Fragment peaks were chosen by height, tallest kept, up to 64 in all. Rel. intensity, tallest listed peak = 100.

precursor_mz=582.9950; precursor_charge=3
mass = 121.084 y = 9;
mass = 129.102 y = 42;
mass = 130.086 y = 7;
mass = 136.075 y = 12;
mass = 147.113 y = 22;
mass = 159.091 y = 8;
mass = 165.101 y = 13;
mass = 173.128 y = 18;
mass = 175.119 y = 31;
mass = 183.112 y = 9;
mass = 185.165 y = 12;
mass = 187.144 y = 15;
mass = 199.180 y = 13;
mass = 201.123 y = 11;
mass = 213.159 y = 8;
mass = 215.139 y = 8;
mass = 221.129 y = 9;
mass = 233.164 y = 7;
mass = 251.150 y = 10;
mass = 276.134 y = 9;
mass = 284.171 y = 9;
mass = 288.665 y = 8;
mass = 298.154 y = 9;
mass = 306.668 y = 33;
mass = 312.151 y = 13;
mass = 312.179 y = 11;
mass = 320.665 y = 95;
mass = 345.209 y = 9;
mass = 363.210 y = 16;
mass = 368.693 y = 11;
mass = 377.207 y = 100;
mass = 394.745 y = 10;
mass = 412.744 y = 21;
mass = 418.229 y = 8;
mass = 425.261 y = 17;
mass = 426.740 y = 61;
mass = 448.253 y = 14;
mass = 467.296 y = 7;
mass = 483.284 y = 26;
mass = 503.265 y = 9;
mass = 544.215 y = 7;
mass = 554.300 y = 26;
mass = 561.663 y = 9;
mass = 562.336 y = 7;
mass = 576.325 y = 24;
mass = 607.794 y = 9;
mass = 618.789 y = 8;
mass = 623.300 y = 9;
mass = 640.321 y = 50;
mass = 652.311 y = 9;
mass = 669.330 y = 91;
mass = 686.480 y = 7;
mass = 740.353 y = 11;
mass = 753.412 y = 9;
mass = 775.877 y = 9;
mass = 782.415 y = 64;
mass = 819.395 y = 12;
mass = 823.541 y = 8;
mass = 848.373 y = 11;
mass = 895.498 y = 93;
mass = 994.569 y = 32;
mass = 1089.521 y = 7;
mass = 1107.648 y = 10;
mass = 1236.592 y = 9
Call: KM(ox)NLHLVLIDELHR
Chance of being right: 99%
Elemental formula: C77H131N23O21S | Calculated monoisotopic mass: 1745.9611 Da | Explained intensity: 67% | Protein: Exocyst complex component 4 (EXOC4, Q96A65) | Location: 185-198 | Species: Homo sapiens | Observed mass: 1745.963 Da
Explained peaks: 175.119 [y1], 185.165 [int. LV-CO], 213.159 [int. LV], 251.150 [int. LH], 276.134 [b2], 312.151 [b5-NH3++], 312.179 [y2], 320.665 [b5++], 368.693 [b6-NH3++], 377.207 [b6++], 418.229 [b7-NH3++], 425.261 [y3], 426.740 [b7++], 448.253 [y7++], 483.284 [b8++], 503.265 [b4], 554.300 [y4], 561.663 [precursor-CH4SO+++], 576.325 [b5-CH4SO], 623.300 [b5-NH3], 640.321 [b5], 652.311 [y5-NH3], 669.330 [y5], 753.412 [b6], 782.415 [y6], 895.498 [y7], 994.569 [y8], 1107.648 [y9]

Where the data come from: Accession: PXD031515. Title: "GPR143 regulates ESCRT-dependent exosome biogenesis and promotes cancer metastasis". Taxon: Homo sapiens. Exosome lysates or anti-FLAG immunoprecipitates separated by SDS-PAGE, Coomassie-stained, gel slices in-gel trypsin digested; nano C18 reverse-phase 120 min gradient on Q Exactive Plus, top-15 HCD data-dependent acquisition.